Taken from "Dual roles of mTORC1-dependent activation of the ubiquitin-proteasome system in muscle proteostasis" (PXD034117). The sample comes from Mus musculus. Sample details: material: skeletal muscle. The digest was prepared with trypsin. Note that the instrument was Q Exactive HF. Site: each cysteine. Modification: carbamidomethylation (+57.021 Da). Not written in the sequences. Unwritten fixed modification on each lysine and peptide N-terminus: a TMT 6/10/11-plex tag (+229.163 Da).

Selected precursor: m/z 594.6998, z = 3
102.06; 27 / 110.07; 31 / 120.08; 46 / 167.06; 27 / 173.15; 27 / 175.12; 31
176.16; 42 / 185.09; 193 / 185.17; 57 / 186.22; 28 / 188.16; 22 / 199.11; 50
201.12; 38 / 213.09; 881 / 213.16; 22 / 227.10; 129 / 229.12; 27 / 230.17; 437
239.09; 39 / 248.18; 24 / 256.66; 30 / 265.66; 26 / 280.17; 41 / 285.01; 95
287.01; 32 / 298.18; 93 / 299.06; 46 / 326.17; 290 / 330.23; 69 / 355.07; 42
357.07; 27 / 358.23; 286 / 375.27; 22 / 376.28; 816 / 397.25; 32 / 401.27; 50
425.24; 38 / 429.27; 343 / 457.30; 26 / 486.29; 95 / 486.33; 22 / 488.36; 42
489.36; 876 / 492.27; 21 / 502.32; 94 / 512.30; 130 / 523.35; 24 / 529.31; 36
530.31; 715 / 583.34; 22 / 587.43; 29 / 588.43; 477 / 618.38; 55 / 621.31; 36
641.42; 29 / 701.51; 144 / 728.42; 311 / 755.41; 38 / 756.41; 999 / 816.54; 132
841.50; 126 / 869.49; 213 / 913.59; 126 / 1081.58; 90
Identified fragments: 376.28 y1, 489.36 y2, 588.43 y3, 701.51 y4, 816.54 y5, 913.59 y6, 457.30 y6^2, 358.23 b1, 429.27 b2, 530.31 b3, 756.41 b5, 869.49 b6, 1081.58 b8, 618.38 y9-17^2, 512.30 b3-18, 330.23 a1, 401.27 a2, 502.32 a3, 728.42 a5, 841.50 a6, 185.09 int. PD-28, 185.17 int. IV-28, 199.11 int. TP, 201.12 int. DI-28, 213.09 int. PD, 213.16 int. IV, 227.10 int. PE, 229.12 int. DI, 326.17 int. IPD, 425.24 int. PDIV, 102.06 E immonium, 230.17 cleaved tag
Putative IDs: {"QATPEIPDIVLK": 0.99}
Molecular formula: C76[13C]8H142N16[15N]2O23
Mass error: +4.0 ppm
Intensity explained: 87%
Species: Mus musculus
Observed mass: 1781.078 Da
Residues the ladder does not order: P4-E5